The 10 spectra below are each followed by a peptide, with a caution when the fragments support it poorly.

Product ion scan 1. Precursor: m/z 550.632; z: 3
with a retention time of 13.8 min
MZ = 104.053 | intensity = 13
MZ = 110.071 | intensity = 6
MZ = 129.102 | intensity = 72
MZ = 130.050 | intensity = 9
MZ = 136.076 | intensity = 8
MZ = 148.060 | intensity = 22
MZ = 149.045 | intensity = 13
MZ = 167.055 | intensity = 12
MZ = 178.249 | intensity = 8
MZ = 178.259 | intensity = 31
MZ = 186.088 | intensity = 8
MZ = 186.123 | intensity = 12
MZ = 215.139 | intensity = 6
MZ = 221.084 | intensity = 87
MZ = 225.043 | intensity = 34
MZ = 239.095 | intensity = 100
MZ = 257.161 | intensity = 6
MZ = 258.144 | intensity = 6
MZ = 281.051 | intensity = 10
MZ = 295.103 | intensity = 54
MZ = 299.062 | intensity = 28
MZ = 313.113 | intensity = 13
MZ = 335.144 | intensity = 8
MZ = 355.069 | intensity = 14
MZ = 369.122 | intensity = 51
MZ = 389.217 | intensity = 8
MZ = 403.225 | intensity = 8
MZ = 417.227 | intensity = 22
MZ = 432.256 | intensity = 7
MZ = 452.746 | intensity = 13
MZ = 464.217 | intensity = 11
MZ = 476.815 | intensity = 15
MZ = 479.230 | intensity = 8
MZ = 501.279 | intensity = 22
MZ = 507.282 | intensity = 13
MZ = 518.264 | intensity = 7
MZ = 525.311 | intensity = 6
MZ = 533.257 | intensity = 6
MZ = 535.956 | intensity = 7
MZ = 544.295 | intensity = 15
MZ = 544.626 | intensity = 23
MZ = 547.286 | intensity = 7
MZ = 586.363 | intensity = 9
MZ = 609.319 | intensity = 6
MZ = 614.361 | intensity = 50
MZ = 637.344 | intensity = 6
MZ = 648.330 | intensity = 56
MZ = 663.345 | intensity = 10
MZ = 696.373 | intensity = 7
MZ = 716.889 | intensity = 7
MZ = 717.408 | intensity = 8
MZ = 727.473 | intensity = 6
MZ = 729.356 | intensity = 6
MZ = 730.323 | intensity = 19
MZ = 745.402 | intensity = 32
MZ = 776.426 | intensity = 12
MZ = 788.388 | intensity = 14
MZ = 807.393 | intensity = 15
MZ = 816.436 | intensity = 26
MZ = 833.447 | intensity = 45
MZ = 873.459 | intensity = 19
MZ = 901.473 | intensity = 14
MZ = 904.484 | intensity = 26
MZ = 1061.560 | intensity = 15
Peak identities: y5 (648.330), b6 (614.361), y7 (833.447), b7 (745.402), b8 (816.436), y8 (904.484), precursor-NH3+++ (544.626), y1 (148.060), y7++ (417.227), b10++ (501.279), b9 (873.459), precursor-H2O+++ (544.295), y8++ (452.746), Imm-M (104.053), b3++ (186.123), y6 (776.426), a6 (586.363), y1-H2O (130.050), a7 (717.408), y3 (432.256), y9++ (518.264), y13++ (696.373), y4 (547.286), b12++ (609.319), y2-H2O (258.144), b5-H2O (525.311), int. AGK (257.161)
Peptide: TRLATAMAGKTDRKE selected as M+1 [near certain, 99%]
Formula: C67H121N23O23S
Explained intensity: 39%
Protein's organism: Homo sapiens

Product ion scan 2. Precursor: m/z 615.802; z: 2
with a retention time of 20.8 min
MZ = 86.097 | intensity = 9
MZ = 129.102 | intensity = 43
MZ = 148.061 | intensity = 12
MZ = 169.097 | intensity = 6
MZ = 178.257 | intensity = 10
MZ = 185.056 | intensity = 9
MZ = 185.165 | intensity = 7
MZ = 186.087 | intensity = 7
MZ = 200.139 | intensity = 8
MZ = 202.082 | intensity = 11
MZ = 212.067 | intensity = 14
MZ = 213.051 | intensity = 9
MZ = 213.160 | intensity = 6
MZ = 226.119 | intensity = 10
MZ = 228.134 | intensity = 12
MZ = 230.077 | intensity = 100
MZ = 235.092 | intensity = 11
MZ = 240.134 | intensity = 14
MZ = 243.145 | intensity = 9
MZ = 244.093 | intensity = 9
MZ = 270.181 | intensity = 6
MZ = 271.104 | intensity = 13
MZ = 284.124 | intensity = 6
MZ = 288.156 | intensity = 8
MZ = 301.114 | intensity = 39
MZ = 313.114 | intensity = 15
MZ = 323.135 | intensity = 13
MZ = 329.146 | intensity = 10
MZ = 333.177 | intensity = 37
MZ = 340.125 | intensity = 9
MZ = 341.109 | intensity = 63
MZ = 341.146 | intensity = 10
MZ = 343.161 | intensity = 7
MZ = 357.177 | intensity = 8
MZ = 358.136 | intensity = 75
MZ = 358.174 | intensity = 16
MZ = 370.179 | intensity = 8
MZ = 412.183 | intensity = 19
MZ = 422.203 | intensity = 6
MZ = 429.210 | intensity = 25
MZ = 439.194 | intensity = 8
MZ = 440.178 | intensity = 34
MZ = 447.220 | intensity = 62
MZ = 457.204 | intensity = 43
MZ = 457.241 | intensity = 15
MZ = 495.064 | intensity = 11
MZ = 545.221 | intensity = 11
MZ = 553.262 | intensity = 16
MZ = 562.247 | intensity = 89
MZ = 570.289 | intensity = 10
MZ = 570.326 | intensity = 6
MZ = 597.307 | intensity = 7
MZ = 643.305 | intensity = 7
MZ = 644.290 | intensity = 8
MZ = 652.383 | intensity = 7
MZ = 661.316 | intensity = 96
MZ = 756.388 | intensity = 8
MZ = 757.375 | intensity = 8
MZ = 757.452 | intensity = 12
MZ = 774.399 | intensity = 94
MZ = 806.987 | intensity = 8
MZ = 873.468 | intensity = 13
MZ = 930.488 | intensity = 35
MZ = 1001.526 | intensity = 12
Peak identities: b2 (230.077), y6 (661.316), y7 (774.399), y5 (562.247), b4 (358.136), b4-NH3 (341.109), y4 (447.220), b5 (457.204), b3 (301.114), y3 (333.177), y9 (930.488), b5-NH3 (440.178), y4-H2O (429.210), b6-NH3 (553.262), int. N(+0.98)NK (358.174), int. VN(+0.98)NK (457.241), b2-H2O (212.067), y8 (873.468), int. AGV (228.134), y10 (1001.526), y1 (148.061), a2 (202.082), y5-NH3 (545.221), b6 (570.289), int. VN(+0.98)N (329.146), b4-H2O (340.125), Imm-L/I (86.097), int. NK (243.145), b2-NH3 (213.051), y7-NH3 (757.375), y6-NH3 (644.290), y7-H2O (756.388), b5-H2O (439.194), int. NA (186.087), int. VI-CO (185.165), y6-H2O (643.305), int. GVI (270.181), int. VI (213.160)
Peptide: DNAGVIVN(+0.98)NKGE [very likely, 90%] or DNAGVIVNN(+0.98)KGE [long shot, 10%]
Formula: C50H83N15O21
Explained intensity: 78%
Protein's organism: Homo sapiens

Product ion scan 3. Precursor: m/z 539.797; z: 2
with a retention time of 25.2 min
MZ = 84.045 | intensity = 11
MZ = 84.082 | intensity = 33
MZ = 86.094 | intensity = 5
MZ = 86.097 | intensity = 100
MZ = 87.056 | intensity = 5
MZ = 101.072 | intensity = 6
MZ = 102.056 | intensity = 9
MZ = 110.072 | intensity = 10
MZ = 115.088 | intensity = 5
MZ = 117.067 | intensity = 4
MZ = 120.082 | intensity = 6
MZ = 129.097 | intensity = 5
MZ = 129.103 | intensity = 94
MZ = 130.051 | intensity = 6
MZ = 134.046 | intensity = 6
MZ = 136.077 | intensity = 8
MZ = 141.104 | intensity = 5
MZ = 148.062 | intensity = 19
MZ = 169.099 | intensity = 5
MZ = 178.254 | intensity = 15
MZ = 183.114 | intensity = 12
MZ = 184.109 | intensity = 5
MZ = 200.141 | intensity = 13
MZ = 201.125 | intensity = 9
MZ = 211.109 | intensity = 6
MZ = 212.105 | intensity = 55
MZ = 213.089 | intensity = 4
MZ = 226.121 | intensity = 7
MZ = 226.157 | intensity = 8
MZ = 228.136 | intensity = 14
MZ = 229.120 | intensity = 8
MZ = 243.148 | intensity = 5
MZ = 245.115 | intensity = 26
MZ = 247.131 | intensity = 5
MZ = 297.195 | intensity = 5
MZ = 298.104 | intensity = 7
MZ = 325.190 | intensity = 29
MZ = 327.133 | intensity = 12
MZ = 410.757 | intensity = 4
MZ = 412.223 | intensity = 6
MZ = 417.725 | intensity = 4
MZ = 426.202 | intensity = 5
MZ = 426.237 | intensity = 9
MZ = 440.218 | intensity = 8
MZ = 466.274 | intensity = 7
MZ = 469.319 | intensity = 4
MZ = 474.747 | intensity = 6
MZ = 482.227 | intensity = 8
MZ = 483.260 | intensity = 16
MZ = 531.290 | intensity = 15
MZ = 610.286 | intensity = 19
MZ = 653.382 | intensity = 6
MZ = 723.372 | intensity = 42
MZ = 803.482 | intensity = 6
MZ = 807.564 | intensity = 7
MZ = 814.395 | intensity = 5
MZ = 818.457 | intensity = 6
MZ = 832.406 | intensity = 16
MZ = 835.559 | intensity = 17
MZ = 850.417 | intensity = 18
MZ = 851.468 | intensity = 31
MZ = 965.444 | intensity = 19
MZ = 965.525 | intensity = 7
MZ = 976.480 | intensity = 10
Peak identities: none made
Peptide: no reliable match

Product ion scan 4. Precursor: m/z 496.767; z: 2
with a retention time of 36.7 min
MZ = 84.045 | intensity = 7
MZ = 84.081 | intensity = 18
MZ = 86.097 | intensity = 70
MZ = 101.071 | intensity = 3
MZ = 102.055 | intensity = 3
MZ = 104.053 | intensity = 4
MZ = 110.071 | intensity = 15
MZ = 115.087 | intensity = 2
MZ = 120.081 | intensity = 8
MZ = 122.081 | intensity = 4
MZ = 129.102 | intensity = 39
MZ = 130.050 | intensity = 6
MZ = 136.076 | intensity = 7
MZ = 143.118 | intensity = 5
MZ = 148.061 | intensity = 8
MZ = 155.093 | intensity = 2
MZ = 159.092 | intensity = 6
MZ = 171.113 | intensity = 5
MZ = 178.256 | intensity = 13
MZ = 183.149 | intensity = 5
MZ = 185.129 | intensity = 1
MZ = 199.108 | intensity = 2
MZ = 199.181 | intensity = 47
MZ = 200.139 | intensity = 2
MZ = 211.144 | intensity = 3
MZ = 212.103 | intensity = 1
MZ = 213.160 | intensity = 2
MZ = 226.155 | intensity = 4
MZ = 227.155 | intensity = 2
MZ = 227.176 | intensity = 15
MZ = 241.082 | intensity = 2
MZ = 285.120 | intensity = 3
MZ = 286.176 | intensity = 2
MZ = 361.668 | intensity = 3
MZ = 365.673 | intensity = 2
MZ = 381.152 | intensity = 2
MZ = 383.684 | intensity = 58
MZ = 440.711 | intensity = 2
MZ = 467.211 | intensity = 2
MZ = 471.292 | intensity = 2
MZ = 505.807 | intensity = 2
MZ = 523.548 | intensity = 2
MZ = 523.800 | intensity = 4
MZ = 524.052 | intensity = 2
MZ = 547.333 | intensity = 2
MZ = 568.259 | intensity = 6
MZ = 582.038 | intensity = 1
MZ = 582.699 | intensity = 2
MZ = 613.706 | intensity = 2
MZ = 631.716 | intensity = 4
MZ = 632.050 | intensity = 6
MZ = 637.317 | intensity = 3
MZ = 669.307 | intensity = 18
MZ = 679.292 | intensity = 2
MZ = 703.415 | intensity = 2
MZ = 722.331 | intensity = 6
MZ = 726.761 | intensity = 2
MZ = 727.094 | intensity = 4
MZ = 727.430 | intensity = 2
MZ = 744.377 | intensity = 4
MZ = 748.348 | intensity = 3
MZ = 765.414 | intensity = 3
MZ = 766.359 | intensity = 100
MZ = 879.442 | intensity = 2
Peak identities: y7 (766.359), Imm-L/I (86.097), a2 (199.181), y6 (669.307), b2 (227.176), y5 (568.259), int. PT-CO (171.113), int. LP-CO (183.149), y7-H2O (748.348), int. LP (211.144), int. PT (199.108), y4 (467.211), y8 (879.442)
Peptide: ILPTTPISE with a sodium ion in place of a proton (+21.982 Da) (unlocalised) [very likely, 90%]
Protein's organism: Homo sapiens

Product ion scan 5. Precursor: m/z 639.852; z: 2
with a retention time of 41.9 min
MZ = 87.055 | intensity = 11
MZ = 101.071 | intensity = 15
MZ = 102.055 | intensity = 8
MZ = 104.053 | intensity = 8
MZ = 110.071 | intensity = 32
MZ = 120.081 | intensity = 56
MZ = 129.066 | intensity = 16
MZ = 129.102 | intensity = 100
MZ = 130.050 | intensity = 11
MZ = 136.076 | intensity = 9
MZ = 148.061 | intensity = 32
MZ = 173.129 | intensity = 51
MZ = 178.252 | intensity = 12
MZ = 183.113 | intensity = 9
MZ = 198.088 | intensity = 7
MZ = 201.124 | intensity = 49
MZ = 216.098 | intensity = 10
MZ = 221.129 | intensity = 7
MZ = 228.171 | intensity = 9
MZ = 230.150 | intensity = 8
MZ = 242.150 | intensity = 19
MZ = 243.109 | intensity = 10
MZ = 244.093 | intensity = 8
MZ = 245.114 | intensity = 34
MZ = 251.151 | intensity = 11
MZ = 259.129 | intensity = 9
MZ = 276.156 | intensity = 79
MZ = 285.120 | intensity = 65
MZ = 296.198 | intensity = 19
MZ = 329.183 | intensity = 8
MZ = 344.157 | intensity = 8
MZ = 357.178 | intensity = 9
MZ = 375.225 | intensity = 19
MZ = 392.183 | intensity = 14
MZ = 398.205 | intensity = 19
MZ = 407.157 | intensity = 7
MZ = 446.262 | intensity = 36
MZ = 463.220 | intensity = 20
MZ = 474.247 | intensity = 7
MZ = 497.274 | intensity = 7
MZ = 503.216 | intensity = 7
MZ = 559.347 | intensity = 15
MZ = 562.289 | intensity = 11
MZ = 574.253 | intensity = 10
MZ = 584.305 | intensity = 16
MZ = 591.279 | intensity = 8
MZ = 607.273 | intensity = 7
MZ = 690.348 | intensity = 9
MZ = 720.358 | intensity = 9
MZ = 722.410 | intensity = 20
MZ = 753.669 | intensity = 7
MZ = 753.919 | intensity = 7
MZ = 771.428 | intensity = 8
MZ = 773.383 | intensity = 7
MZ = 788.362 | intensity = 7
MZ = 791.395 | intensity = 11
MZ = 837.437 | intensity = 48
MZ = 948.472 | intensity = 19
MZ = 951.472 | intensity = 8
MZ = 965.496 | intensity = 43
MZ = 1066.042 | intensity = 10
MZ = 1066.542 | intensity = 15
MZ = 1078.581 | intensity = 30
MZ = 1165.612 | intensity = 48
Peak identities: y2 (276.156), a2 (173.129), b2 (201.124), y7 (837.437), y10 (1165.612), y8 (965.496), y4 (446.262), y1 (148.061), y9 (1078.581), int. DYIA (463.220), y6 (722.410), y8-NH3 (948.472), b3-H2O (296.198), int. LQ (242.150), y3 (375.225), y5 (559.347), Imm-Q (101.071), int. DYI (392.183), y1-H2O (130.050), int. QD-CO (216.098), b6 (720.358), int. LQD (357.178), Imm-Y (136.076), y2-NH3 (259.129), int. VK (228.171), b2-H2O (183.113), int. QD (244.093), Imm-E (102.055), int. SLQ (329.183), int. QDY (407.157), y8-H2O++ (474.247)
Peptide: ISLQDYIAVKE [near certain, 99%]
Formula: C58H95N13O19
Explained intensity: 55%
Protein's organism: Homo sapiens

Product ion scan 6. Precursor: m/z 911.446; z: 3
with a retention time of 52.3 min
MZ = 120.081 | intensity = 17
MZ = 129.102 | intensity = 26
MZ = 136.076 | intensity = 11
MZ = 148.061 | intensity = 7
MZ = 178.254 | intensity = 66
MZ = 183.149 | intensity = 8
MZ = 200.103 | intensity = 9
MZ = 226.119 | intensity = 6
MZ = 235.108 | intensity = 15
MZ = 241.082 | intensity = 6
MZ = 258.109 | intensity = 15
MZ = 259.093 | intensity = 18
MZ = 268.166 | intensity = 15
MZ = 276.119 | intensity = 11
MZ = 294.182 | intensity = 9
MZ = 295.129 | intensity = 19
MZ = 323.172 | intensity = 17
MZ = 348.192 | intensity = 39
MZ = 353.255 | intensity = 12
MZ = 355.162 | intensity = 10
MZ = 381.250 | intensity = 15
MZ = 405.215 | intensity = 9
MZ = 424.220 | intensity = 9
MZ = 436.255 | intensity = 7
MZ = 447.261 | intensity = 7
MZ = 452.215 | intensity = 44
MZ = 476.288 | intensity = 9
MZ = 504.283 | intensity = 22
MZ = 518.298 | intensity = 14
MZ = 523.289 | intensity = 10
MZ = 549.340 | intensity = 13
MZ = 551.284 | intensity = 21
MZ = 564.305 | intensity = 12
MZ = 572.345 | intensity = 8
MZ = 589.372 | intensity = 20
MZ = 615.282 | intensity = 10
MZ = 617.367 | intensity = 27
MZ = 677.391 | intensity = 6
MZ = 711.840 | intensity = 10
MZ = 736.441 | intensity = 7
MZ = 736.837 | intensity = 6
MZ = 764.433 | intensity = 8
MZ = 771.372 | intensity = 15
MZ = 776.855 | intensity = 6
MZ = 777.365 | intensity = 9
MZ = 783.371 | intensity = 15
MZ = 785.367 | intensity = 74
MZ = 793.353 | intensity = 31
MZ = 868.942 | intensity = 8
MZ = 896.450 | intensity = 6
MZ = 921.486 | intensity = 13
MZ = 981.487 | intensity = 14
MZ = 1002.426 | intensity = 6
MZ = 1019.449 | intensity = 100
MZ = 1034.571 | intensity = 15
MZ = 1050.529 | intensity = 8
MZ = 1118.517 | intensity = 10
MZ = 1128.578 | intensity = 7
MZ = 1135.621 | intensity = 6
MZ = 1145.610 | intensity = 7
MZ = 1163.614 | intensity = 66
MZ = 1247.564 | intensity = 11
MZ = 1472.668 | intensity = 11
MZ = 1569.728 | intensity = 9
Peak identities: y9 (1019.449), b12 (1163.614), int. EPPQ (452.215), int. PPQEV (551.284), y2-NH3 (259.093), int. PPQ (323.172), y2-H2O (258.109), b4 (381.250), y7 (771.372), b11 (1034.571), b3 (268.166), b10 (921.486), b6 (549.340), a4 (353.255), y2 (276.119), y13 (1472.668), y11 (1247.564), int. PQE (355.162), int. PSMGLE (615.282), y10 (1118.517), y14 (1569.728), int. PPV (294.182), a2 (183.149), int. PGLPA (436.255), b12-H2O (1145.610), y1 (148.061), y9-NH3 (1002.426), a12 (1135.621)
Peptide: LPGLPAPSMGLEPPQEVPEPPVMAQE plus a sodium ion in place of a proton (+21.982 Da), site not determined [very likely, 90%]
Protein's organism: Homo sapiens

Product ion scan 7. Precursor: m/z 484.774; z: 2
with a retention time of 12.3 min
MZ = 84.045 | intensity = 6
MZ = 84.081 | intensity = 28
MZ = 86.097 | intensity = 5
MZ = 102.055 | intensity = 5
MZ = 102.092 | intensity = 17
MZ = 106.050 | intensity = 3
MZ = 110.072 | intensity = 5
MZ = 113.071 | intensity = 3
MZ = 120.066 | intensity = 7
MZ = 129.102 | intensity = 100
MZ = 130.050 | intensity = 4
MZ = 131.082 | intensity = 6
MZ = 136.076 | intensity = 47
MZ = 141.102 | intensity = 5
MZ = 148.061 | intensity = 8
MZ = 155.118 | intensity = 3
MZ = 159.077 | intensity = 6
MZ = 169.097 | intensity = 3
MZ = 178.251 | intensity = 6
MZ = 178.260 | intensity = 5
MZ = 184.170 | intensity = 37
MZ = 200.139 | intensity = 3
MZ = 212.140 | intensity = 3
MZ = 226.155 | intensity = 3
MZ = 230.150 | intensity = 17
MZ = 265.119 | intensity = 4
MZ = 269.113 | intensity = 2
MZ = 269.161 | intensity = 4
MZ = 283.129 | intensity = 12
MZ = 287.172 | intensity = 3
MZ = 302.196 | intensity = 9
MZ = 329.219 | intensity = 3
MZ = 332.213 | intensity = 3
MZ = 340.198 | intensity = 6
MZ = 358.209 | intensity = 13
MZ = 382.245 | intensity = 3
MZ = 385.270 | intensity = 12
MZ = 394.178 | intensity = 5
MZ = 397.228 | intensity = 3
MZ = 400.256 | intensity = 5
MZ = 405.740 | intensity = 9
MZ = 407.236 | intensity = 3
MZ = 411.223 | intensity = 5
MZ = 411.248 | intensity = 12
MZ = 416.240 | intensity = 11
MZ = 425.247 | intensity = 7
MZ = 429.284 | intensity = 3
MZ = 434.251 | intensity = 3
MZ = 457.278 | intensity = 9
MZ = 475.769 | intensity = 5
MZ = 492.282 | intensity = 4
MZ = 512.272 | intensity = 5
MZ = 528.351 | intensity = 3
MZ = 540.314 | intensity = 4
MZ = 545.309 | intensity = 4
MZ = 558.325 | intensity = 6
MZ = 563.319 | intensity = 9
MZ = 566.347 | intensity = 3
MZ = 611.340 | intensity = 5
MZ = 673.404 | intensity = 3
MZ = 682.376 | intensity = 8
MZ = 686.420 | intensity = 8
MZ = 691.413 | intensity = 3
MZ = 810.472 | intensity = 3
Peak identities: Imm-Y (136.076), Imm-K-NH3 (84.081), b4 (358.209), y2 (283.129), b8-H2O++ (416.240), y7++ (405.740), b5 (457.278), b7 (686.420), y6 (682.376), b8++ (425.247), y1 (120.066), b4-H2O (340.198), a2 (131.082), b2 (159.077), b6 (558.325), y4 (512.272), int. TKAV (400.256), y3 (411.223), y1-H2O (102.055), y5 (611.340), precursor-H2O++ (475.769), y2-H2O (265.119), b3-H2O (269.161), b6-H2O (540.314), int. VTKY (492.282), y7 (810.472), y7-NH3++ (397.228), b3 (287.172), int. VTK (329.219), a5 (429.284)
Peptide: GTKAVTKYT [near certain, 99%]
Formula: C43H73N11O14
Explained intensity: 44%

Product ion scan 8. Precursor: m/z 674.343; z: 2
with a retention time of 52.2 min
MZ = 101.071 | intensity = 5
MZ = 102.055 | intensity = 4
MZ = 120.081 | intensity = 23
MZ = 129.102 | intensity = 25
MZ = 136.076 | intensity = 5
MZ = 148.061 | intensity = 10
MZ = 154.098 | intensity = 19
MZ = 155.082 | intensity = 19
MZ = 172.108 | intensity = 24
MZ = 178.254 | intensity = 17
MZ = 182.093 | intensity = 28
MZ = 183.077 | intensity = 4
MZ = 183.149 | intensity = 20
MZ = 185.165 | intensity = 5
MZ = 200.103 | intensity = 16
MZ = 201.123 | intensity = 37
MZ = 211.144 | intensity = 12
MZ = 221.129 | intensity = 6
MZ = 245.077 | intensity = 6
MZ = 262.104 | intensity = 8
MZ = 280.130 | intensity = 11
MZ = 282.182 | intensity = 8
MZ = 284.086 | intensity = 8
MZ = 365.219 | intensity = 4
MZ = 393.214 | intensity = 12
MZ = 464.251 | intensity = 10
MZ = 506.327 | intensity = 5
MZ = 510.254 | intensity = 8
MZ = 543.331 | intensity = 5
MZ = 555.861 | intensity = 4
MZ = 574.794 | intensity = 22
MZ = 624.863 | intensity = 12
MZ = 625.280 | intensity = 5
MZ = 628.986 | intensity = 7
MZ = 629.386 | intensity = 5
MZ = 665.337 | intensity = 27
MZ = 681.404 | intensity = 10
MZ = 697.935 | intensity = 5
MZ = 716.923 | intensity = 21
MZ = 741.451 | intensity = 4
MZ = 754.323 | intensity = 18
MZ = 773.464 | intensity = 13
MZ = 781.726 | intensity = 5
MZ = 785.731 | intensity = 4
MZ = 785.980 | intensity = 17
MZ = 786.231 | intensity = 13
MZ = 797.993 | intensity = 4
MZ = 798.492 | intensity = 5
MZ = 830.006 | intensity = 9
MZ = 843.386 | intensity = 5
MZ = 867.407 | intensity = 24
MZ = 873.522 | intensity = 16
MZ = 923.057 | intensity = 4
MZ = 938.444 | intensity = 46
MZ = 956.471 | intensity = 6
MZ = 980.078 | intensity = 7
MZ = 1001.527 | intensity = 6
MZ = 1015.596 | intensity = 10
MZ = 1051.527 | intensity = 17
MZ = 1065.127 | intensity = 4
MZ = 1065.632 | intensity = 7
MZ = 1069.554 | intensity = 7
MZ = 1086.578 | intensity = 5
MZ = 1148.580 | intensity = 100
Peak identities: y10 (1148.580), y8 (938.444), b2-H2O (182.093), precursor-H2O++ (665.337), y7 (867.407), a2 (172.108), int. PL-CO (183.149), y6 (754.323), y9 (1051.527), b2 (200.103), int. PL (211.144), b4-NH3 (393.214), b3-NH3 (280.130), y1 (148.061), b5-NH3 (464.251), y2 (262.104), int. APL (282.182), b10-NH3 (1069.554), b9-NH3 (956.471), y2-NH3 (245.077), b8-NH3 (843.386), y5 (625.280), b10 (1086.578), a1 (101.071), b2-NH3 (183.077), Imm-E (102.055)
Peptide: QAPLAIEDLLNE with a sodium ion in place of a proton (+21.982 Da) (unlocalised) [very likely, 90%]
Protein's organism: Homo sapiens

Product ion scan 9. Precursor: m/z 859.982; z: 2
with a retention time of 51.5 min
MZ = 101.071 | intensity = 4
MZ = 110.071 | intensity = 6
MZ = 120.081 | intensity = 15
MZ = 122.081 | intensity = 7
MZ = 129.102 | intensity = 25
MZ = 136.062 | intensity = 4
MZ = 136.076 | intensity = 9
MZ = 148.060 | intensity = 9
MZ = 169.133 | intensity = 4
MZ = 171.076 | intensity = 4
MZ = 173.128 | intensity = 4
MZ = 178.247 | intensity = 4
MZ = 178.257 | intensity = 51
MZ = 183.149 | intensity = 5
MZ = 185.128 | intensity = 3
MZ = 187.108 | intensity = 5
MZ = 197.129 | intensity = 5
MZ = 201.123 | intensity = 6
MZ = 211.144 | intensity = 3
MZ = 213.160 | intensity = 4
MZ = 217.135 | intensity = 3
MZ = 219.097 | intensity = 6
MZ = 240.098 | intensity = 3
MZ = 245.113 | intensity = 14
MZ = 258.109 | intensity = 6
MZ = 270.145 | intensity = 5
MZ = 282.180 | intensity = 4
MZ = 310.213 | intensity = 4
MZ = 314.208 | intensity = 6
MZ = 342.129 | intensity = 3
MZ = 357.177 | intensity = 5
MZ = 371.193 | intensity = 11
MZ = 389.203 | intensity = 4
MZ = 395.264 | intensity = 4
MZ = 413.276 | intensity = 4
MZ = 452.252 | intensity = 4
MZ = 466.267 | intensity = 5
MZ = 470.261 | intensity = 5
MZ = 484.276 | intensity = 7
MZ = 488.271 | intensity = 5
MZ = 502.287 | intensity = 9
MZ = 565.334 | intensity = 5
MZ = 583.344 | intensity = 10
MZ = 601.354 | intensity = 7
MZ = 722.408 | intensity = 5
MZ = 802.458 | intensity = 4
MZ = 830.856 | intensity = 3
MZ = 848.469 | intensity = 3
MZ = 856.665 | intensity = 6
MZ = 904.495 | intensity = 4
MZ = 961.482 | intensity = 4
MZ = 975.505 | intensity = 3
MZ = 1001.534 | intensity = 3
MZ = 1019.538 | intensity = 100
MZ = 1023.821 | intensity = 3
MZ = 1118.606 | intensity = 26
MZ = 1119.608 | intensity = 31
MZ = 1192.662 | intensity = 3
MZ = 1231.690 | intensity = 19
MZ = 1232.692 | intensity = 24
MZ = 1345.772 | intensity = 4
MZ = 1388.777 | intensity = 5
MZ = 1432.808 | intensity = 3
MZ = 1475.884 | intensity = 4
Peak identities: none made
Peptide: unassigned

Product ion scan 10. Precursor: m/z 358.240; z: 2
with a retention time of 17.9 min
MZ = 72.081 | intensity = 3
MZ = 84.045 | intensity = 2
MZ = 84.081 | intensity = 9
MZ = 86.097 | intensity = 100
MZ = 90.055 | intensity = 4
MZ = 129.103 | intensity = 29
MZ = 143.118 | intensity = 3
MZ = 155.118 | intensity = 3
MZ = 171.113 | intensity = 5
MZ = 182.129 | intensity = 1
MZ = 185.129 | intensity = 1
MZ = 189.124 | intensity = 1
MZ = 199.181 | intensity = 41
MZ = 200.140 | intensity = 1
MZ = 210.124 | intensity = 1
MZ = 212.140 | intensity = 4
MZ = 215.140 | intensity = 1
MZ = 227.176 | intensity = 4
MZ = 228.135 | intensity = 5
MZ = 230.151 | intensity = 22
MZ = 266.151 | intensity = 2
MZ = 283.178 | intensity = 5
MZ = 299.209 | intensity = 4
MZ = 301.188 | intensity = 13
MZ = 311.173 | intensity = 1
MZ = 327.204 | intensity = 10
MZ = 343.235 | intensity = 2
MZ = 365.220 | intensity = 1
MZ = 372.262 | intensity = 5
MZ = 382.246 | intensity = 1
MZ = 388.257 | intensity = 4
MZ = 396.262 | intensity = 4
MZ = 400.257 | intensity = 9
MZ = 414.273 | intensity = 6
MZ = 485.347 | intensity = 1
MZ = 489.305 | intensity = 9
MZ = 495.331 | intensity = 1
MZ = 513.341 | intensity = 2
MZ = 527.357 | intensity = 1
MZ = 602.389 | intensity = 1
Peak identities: Imm-L/I (86.097), a2 (199.181), int. TK (230.151), int. TKA (301.188), y5 (489.305), int. TKAV (400.257), Imm-K-NH3 (84.081), int. ITKA (414.273), int. TKA-H2O (283.178), y2-H2O (171.113), y1 (90.055), int. TK-H2O (212.140), y4 (388.257), b2 (227.176), int. KAV (299.209), Imm-V (72.081), int. ITK (343.235), y2 (189.124), y6 (602.389), int. IT (215.140), int. KA (200.140), b5 (527.357)
Peptide: LITKAVA [likely, 80%] or LAKTIVA [long shot, 5%] or KTALLGL [long shot, 5%]

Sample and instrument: Species: Homo sapiens. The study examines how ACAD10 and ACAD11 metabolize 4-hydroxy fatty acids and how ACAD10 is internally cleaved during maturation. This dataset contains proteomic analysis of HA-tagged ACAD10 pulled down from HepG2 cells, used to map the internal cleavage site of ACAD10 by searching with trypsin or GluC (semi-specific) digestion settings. HA/SBP-tagged ACAD10 affinity-purified from HepG2 lysate with anti-HA or streptavidin beads; S-Trap digestion with trypsin/LysC; nano-LC reversed-phase C18 gradient; Orbitrap Fusion Lumos DDA with HCD, Orbitrap MS1/MS2; Proteome Discoverer Sequest search. Proteolysis: Glu-C. Precursors were fragmented using HCD; instrument: Orbitrap Fusion Lumos.